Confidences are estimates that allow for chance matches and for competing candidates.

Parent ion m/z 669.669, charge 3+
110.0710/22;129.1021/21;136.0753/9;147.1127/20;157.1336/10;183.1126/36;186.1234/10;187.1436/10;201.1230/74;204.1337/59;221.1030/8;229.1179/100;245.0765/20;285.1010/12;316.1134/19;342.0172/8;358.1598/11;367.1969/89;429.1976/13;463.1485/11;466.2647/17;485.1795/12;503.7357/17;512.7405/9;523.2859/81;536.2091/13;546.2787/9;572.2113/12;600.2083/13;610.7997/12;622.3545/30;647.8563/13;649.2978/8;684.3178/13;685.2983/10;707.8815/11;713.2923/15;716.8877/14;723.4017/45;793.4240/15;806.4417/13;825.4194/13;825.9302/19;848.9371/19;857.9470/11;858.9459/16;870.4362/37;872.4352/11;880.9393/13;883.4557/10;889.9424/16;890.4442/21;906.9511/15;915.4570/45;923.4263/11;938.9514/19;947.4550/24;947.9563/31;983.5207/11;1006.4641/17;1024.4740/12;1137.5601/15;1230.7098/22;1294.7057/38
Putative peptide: LDEAM(ox)HPLTLM(ox)TVGVYGK
Est. probability: 0.98
Close rivals: nothing close
Monoisotopic mass: 2005.9853 Da; Backbone bonds with an ion: 15 of 17; Measured neutral mass: 2005.985 Da; Stretches of unproven order: M5-H6, P7-L8
Fragment annotation:
147.1127  y1
204.1337  y2
367.1969  y3
466.2647  y4
523.2859  y5
622.3545  y6
723.4017  y7
870.4362  y8
983.5207  y9
1294.7057  y12
647.8563  y12^2
825.4194  y15^2
889.9424  y16^2
947.4550  y17^2
229.1179  b2
358.1598  b3
429.1976  b4
713.2923  b6
923.4263  b8
1024.4740  b9
512.7405  b9^2
1137.5601  b10
129.1021  y1-18
186.1234  y2-18
806.4417  y8-64
1230.7098  y12-64
793.4240  y15-64^2
857.9470  y16-64^2
880.9393  y16-18^2
915.4570  y17-64^2
1006.4641  b9-18
503.7357  b9-18^2
684.3178  b12-18^2
201.1230  a2
685.2983  a6
245.0765  int(DE)
285.1010  int(M(ox)H)
316.1134  int(DEA)
463.1485  int(DEAM(ox))
485.1795  int(EAM(ox)H)
110.0710  immonium H
136.0753  immonium Y
890.4442  y16^2 13C
947.9563  y17^2 13C

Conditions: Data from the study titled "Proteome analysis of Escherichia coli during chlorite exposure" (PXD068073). This sample is of Escherichia coli origin. Escherichia coli Spy chaperone was purified and analysed by mass spectrometry for methionine oxidation. Purified Spy was left untreated, oxidised in vitro with H2O2, or oxidised and then treated with MsrP. The design tests whether MsrP reduces Spy methionine sulfoxide. Protease for the digest: trypsin. Acquisition instrument: Orbitrap Astral.